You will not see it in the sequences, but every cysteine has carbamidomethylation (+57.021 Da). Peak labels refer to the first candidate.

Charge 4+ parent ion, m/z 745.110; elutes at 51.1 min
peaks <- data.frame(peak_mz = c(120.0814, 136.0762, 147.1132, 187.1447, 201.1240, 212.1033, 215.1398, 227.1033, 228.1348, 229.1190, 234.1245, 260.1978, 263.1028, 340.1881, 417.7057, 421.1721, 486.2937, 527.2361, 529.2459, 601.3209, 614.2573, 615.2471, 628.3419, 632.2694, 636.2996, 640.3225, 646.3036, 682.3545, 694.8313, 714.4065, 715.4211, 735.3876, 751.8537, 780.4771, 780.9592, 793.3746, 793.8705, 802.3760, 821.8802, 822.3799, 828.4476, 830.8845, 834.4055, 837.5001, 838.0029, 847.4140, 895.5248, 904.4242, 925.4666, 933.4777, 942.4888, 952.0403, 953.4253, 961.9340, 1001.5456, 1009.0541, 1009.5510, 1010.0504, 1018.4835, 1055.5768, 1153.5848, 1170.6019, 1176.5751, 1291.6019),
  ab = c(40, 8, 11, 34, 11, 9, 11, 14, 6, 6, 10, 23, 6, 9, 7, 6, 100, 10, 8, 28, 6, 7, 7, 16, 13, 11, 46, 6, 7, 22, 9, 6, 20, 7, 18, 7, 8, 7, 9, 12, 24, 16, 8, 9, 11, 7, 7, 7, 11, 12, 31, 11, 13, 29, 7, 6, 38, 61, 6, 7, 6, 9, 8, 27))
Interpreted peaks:
mz,ion
120.0814,Imm-F
147.1132,y1+
201.1240,internal DL-CO
212.1033,internal PN
227.1033,internal PE
228.1348,internal LN
229.1190,internal DL
234.1245,a2+
260.1978,y2+
263.1028,internal FD
340.1881,internal PEL
417.7057,b7++
421.1721,internal TGFD
486.2937,y4+
527.2361,b4+
601.3209,y5+
632.2694,internal PNTGFD
640.3225,b5+
646.3036,b11++
694.8313,b12++
714.4065,y6+
751.8537,b13++
793.3746,b14-H2O++
793.8705,b14-NH3++
802.3760,b14++
821.8802,b15-H2O++
822.3799,b15-NH3++
828.4476,y7+
830.8845,b15++
834.4055,b7+
904.4242,b16++
925.4666,y8-NH3+
933.4777,b8+
942.4888,y8+
953.4253,b17-NH3++
961.9340,b17++
1018.4835,b18++
1055.5768,y9+
1153.5848,y10-NH3+
1170.6019,y10+
1176.5751,b10+
1291.6019,b11+
Peptide candidates:
* NFQHIGHVGWDPNTGFDLNNLDPELK (very strong, 99%)
Formula: C134H193N37O41 | Matched intensity: 69% | Protein match: Actin nucleation-promoting factor WASL (WASL, O00401) | Neutral mass: 2976.411 Da

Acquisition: The analysed material came from Homo sapiens. MS2 fragmentation method: HCD.